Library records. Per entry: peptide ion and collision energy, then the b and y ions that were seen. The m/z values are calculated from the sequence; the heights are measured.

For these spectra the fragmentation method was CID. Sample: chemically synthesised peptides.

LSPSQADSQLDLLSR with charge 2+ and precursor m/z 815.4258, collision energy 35
(1429.728 1) y13
(1368.701 3) b13
(1332.675 2) y12
(1255.616 3) b12
(1245.643 1) y11
(1142.532 3) b11
(1117.585 7) y10
(1046.548 5) y9
(1027.505 3) b10
(931.521 6) y8
(914.421 3) b9
(844.489 2) y7
(786.363 3) b8
(758.884 6) y14^2+
(716.430 9) y6
(715.368 100) y13^2+
(699.331 3) b7
(666.841 3) y12^2+
(603.346 5) y5
(584.304 3) b6
(523.777 1) y9^2+
(488.319 4) y4
(385.208 2) b4
(375.235 4) y3
(262.151 2) y2

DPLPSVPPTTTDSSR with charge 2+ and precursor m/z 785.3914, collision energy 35
(1357.696 1) y13
(1244.612 24) y12
(1147.559 3) y11
(1106.573 2) b11
(1060.527 3) y10
(961.458 100) y9
(864.406 4) y8
(767.353 20) y7
(727.878 3) y14^2+
(706.377 1) b7
(679.352 13) y13^2+
(666.305 3) y6
(622.810 52) y12^2+
(609.324 26) b6
(565.258 4) y5
(530.767 2) y10^2+
(510.256 2) b5
(481.233 10) y9^2+
(432.707 1) y8^2+
(423.224 1) b4
(349.183 1) y3
(326.171 6) b3

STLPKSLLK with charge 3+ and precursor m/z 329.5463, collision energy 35
(685.461 2) y6
(460.313 5) y4
(450.300 15) y8^2+
(420.763 2) b8^2+
(399.776 100) y7^2+
(373.281 3) y3
(343.234 25) y6^2+
(302.171 1) b3
(294.708 3) y5^2+
(264.163 2) b5^2+
(260.197 4) y2
(230.660 7) y4^2+
(189.087 16) b2
(187.144 1) y3^2+
(147.113 2) y1

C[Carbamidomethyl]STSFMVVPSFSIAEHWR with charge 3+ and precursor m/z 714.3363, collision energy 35
(1328.675 2) y11
(1229.606 19) y10
(1132.553 1) y9
(1045.521 2) y8
(990.985 8) y17^2+
(983.945 6) b17^2+
(947.469 77) y16^2+
(912.395 5) b8
(898.453 14) y7
(896.946 58) y15^2+
(890.905 1) b16^2+
(853.430 34) y14^2+
(813.327 5) b7
(811.421 3) y6
(779.895 100) y13^2+
(698.337 11) y5
(664.841 50) y11^2+
(627.300 9) y4
(615.307 91) y10^2+
(583.218 12) b5
(523.264 2) y8^2+
(498.257 4) y3
(436.150 3) b4
(361.198 3) y2
(349.672 2) y5^2+
(349.118 6) b3
(314.154 2) y4^2+
(249.632 1) y3^2+
(248.070 6) b2

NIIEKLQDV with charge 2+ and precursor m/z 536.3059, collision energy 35
(954.525 3) b8
(844.477 100) y7
(839.499 15) b7
(731.393 27) y6
(711.440 4) b6
(602.351 6) y5
(598.356 1) b5
(479.284 2) y8^2+
(477.766 20) b8^2+
(474.256 2) y4
(470.261 5) b4
(422.742 4) y7^2+
(420.253 1) b7^2+
(361.172 2) y3
(341.218 13) b3
(233.113 8) y2
(228.134 27) b2